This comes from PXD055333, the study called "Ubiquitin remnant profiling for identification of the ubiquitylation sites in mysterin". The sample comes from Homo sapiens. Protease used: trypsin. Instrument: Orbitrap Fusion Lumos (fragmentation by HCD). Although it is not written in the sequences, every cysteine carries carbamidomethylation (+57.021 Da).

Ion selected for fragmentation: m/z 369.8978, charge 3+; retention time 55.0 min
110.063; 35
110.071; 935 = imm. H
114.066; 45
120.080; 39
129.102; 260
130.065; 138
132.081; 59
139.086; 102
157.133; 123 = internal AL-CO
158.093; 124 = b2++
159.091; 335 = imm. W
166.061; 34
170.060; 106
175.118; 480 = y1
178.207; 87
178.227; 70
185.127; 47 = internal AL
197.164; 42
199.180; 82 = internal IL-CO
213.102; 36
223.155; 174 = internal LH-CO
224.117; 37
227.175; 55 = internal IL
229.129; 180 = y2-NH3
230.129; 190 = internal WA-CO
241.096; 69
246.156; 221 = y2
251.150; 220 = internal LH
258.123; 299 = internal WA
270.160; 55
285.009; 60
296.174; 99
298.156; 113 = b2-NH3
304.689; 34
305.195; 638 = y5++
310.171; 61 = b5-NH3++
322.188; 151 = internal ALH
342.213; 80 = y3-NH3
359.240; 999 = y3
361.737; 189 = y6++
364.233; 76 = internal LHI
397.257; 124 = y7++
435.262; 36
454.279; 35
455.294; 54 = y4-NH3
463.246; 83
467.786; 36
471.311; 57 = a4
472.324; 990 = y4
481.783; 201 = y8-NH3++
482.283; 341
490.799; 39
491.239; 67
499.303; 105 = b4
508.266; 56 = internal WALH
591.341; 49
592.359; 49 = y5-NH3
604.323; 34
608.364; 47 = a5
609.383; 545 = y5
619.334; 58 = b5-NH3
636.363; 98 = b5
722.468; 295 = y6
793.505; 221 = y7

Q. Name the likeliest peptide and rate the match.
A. KWALHILAR
Conf.: very strong

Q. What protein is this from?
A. Importin-7 (IPO7, O95373), residues 262 to 270.